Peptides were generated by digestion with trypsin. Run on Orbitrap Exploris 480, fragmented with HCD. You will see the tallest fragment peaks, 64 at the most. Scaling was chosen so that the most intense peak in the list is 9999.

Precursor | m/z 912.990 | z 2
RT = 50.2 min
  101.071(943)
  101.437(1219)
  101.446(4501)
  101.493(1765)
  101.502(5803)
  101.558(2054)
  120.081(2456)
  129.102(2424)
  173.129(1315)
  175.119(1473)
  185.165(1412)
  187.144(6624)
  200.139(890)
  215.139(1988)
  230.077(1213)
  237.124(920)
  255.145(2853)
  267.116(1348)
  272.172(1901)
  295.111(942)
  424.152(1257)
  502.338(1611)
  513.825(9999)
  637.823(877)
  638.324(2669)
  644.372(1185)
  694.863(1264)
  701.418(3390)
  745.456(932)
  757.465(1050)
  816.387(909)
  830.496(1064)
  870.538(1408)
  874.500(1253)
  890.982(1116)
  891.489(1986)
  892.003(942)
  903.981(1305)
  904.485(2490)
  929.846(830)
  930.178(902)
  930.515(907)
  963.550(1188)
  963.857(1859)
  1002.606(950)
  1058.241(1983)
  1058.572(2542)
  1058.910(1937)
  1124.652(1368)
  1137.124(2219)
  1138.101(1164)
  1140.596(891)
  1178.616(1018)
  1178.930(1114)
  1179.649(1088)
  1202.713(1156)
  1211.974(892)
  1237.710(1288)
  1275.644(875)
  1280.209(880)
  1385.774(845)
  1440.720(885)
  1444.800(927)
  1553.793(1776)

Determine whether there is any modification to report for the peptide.
No modification to report.

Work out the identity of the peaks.
175.119: y1
272.172: y2
644.372: y6
757.465: y7
870.538: y8
513.825: y9 2+
701.418: y12 2+
295.111: b2
424.152: b3
1440.720: b12
1553.793: b13
255.145: y2-NH3
1124.652: y10-NH3
1237.710: y11-NH3
267.116: a2
903.981: precursor-H2O 2+
904.485: precursor-NH3 2+
120.081: imm. F

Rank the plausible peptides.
{"MYEFLDRLITSALPR": "confident"}

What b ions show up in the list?
b2, b3, b12 and b13.

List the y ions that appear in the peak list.
y1, y2, y6, y7, y8, y9 and y12.

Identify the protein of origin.
Large ribosomal subunit protein uL5 (rplE, F0RF04, Cellulophaga lytica), residues 99 to 113.

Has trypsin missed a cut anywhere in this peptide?
missed=1; after R7.